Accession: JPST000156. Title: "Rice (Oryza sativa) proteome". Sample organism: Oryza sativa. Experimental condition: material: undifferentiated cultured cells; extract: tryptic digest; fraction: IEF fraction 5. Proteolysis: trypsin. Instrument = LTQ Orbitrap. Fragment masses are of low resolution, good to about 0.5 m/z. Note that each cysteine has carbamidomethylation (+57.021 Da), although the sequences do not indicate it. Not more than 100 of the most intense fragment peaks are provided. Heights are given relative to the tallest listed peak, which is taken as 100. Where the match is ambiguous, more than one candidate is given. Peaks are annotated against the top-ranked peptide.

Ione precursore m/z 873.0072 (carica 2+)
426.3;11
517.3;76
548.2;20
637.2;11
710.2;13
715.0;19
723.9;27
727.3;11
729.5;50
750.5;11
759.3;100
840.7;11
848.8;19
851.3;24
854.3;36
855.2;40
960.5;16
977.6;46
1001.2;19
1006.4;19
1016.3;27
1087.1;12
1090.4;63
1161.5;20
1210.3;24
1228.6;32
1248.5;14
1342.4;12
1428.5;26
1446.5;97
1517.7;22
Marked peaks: 517.3 (y5+), 729.5 (y7+), 977.6 (y9+), 1090.4 (y10+), 1161.5 (y11+), 1248.5 (y12+), 1446.5 (y14+), 723.9 (y14++), 1517.7 (y15+), 759.3 (y15++), 1016.3 (b10+), 1228.6 (b12+), 960.5 (y9-NH3+), 1428.5 (y14-H2O+), 715.0 (y14-H2O++), 637.2 (b7-H2O+), 851.3 (b9-H2O+), 1210.3 (b12-H2O+)
Peptide: VQAPTSALTFLVSALAR
Match confidence: 99%
Formula: C79H133N21O23
Monoisotopic mass: 1743.9883 Da
Cleavages seen: 8 of 16
Organism: Oryza sativa